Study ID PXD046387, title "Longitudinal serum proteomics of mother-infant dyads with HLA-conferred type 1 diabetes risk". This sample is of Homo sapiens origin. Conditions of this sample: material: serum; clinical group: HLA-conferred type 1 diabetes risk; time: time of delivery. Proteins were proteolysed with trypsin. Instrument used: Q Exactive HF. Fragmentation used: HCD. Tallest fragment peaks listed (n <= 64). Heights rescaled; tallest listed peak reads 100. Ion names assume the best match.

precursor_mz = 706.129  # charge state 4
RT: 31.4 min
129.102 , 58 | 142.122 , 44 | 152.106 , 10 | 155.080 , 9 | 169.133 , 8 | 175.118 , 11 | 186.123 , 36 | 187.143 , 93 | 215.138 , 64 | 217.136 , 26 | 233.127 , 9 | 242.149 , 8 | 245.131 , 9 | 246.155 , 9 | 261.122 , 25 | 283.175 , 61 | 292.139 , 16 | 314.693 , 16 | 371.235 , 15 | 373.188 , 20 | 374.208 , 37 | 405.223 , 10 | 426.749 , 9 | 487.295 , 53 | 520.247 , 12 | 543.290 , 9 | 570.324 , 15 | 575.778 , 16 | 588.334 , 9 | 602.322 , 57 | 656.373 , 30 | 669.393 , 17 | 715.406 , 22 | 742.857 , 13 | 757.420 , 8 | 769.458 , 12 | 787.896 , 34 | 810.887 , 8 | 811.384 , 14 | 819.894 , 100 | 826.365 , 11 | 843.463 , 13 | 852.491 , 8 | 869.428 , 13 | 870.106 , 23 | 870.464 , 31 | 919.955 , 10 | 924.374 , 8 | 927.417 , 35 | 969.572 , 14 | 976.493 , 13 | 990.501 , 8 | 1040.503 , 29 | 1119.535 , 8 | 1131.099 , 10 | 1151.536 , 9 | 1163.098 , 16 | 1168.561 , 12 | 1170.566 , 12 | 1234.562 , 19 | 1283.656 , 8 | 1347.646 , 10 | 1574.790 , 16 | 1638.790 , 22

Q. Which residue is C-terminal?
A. That is arginine (R).

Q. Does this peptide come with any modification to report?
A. Yes. Modification(s): oxidation on M18.

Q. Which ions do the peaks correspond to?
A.
175.12,y1 +R
246.16,y2 +A
374.21,y3 +Q
487.30,y4 +I
602.32,y5 +D
715.41,y6 +L
843.46,y7 +Q
990.50,y8 +M(+15.99)
1119.54,y9 +E
1234.56,y10 +D
1347.65,y11 +L
742.86,y12 2+ +H
1638.79,y14 +PG
819.89,y14 2+
869.43,y15 2+ +V
919.96,y16 2+ +T
976.49,y17 2+ +L
1163.10,y20 2+ +PYI
215.14,b2 +IT
757.42,b7
669.39,b13 2+
1170.57,y10-CH4SO
1283.66,y11-CH4SO
1574.79,y14-CH4SO
787.90,y14-CH4SO 2+
810.89,y14-H2O 2+
811.38,y14-NH3 2+
1131.10,y20-CH4SO 2+
852.49,b8-H2O
426.75,b8-H2O 2+
187.14,a2
155.08,internal PG
186.12,internal GK
233.13,internal PY-CO
242.15,internal QL
261.12,internal PY
283.18,internal PGK
292.14,internal PGH
405.22,internal PGHL
520.25,internal PGHLD
543.29,internal PGKPY
588.33,internal PYILT
656.37,internal PGKPYI

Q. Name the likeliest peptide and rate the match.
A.
* ITPGKPYILTVPGHLDEM(+15.99)QLDIQAR - near certain, 99%
Probably co-isolated: MLQITNTGFEMK, 2+, precursor 706.85. Ions: b2 245.13, b3 373.19, y8 927.42, y9 1040.50, y10 1168.56